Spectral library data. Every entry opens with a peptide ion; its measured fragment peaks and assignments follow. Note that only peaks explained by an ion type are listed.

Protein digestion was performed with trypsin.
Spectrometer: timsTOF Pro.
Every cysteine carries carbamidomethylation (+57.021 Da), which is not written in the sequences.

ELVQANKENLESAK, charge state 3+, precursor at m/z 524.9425
215.134	15	a2
434.216	12	y4
451.232	11	y8-NH3^2
508.249	15	y9-NH3^2
547.307	12	y5
552.288	27	y10^2
607.309	100	y11-H2O^2
607.801	44	y11-NH3^2
616.312	84	y11^2
661.346	18	y6
665.844	12	y12^2
790.385	25	y7
918.492	12	y8
1103.558	13	y10
Confidence: almost certain, 99%

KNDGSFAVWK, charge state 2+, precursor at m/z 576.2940
260.086	7	internal-DGS
292.126	18	internal-GSF
316.162	34	y2-NH3
318.180	8	internal-FAV
333.188	82	y2
341.145	7	b3-NH3
358.173	19	b3
432.256	16	y3
484.219	12	b5-H2O
485.193	11	b5-NH3
502.222	28	b5
503.295	26	y4
567.779	16	parent-NH3^2
631.285	10	b6-H2O
632.276	14	b6-NH3
649.297	19	b6
650.360	14	y5
692.334	35	a7
702.317	9	b7-H2O
703.303	51	b7-NH3
720.326	98	b7
737.396	19	y6
791.401	34	a8
794.417	51	y7
801.388	31	b8-H2O
802.367	58	b8-NH3
819.397	100	b8
909.447	61	y8
1005.485	11	b9
1023.485	81	y9
Confidence: almost certain, 99%

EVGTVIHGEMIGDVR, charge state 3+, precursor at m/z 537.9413
274.186	27	y2
324.130	14	internal-HGE
559.318	36	y5
613.320	9	y11^2
663.844	7	y12^2
690.358	34	y6
819.404	24	y7
876.423	61	y8
904.451	34	b9-H2O
1013.476	100	y9
1035.494	12	b10-H2O
Confidence: almost certain, 99%

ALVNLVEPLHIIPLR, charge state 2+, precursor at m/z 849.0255
284.193	1	b3
327.201	3	internal-LVN
368.227	1	y3-NH3
385.253	10	y3
398.236	7	b4
440.287	1	internal-LVNL
461.284	1	internal-PLHI
483.326	6	a5
494.294	4	b5-NH3
498.337	8	y4
511.320	14	b5
535.327	2	y9-H2O^2
574.367	1	internal-PLHII
610.389	7	b6
611.422	5	y5
650.411	2	y11^2
698.918	1	y12-NH3^2
722.404	2	b7-NH3
739.428	5	b7
748.477	7	y6
840.511	5	parent-NH3^2
861.565	2	y7
941.590	2	y8-NH3
958.614	34	y8
1069.645	3	y9-H2O
1086.627	2	b10
1087.656	30	y9
1186.726	18	y10
1199.707	2	b11
1299.807	4	y11
1300.810	5	y11 13C
1312.793	2	b12
1313.793	2	b12 13C
1413.850	22	y12
1512.920	14	y13
1626.000	1	y14
1697.040	100	parent
Confidence: almost certain, 99%